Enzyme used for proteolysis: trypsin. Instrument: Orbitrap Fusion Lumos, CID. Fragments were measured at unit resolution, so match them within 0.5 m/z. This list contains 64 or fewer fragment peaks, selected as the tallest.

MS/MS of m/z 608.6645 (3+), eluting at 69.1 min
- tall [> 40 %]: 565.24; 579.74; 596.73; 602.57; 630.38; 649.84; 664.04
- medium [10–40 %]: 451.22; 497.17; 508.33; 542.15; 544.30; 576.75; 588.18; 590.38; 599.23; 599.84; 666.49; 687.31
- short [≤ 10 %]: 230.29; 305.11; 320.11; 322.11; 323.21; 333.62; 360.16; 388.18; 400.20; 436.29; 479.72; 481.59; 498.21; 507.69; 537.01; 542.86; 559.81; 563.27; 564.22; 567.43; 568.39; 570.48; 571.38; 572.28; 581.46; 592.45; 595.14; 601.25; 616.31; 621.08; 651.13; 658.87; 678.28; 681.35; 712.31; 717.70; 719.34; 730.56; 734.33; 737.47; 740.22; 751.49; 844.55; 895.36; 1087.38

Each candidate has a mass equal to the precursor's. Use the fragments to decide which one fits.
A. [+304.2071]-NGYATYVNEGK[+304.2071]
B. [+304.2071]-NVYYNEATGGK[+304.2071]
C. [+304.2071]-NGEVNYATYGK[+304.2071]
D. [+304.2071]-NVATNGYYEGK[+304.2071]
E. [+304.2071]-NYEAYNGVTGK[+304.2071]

B: [+304.2071]-NVYYNEATGGK[+304.2071]. Series b and y, matched ions: 4 for A, 10 for B, 2 for C, 3 for D and 3 for E.

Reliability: very strong, 99%
Peak annotations: {"y1 +K[+304.2071]": 451.22, "y2 +G": 508.33, "y3 +G": 565.24, "y4 +T": 666.49, "y5 +A": 737.47, "b3 +[+304.2071]-NVY": 681.35, "b4 +Y": 844.55, "b5^2 +N": 479.72, "b6 +E": 1087.38, "b6^2": 544.30, "b7^2 +A": 579.74, "b8^2 +T": 630.38, "b9^2 +G": 658.87, "b10^2 +G": 687.31, "b9-18^2": 649.84, "p-18^3": 602.57}